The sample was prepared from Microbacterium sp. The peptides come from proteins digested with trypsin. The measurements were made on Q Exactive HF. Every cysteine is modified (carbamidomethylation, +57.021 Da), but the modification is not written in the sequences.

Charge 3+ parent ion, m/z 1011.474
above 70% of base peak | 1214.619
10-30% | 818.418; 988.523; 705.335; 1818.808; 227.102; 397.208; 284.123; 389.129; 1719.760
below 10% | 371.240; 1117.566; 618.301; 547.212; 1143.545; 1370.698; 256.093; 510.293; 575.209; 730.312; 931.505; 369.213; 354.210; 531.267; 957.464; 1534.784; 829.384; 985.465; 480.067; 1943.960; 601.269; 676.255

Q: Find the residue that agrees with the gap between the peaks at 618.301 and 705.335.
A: Delta = 87.034; match: serine (S) (residue mass 87.032).

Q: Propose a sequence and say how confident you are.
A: GTDDWTSAGVVSHGEYGVPEGLISSCPVR
Conf.: firm

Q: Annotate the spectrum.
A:
371.24  y3+
531.27  y4+
618.30  y5+
705.34  y6+
818.42  y7+
931.51  y8+
988.52  y9+
1117.57  y10+
1214.62  y11+
1370.70  y13+
389.13  b4+
575.21  b5+
676.26  b6+
354.21  y3-NH3+
601.27  y5-NH3+
256.09  b3-H2O+
547.21  a5+
227.10  int. PE
284.12  int. PEG
397.21  int. PEGL
510.29  int. PEGLI